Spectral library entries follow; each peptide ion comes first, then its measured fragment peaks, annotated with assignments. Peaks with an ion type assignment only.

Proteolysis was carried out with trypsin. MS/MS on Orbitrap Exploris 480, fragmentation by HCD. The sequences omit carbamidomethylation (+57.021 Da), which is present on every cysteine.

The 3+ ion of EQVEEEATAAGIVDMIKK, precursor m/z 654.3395
101.070;41.32 immonium Q
102.054;60.47 a1
129.102;86.93 y1-18
130.086;22.51 y1-17
147.112;57.56 y1
230.114;55.82 a2
240.097;100.00 b2-18
241.079;20.59 b2-17
242.149;16.60 internal AGI
258.108;35.83 b2
275.206;15.45 y2
313.186;22.66 internal AAGI
339.165;27.32 b3-18
673.869;21.32 y13^2
729.381;19.06 y14-18^2
733.425;37.23 y6
738.391;36.21 y14^2
802.905;42.54 y15^2
852.445;45.99 y16^2
903.527;67.93 y8
974.568;55.62 y9
1045.598;36.67 y10
1146.649;19.91 y11
Certainty: fairly high

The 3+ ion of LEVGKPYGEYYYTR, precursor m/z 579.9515
102.055;12.57 immonium E
136.075;38.92 immonium Y
175.119;8.81 y1
215.139;66.35 a2
243.133;51.76 b2
439.228;15.02 y3
602.293;15.85 y4
606.271;27.82 y9^2
670.320;10.67 y10^2
698.829;12.79 y11^2
765.357;14.99 y5
803.881;6.54 y13-18^2
804.381;11.04 y13-18^2 13C
812.885;11.95 y13^2
813.384;14.31 y13^2 13C
951.419;18.07 y7
973.503;4.88 b9
1114.483;13.13 y8
1211.535;100.00 y9
Certainty: high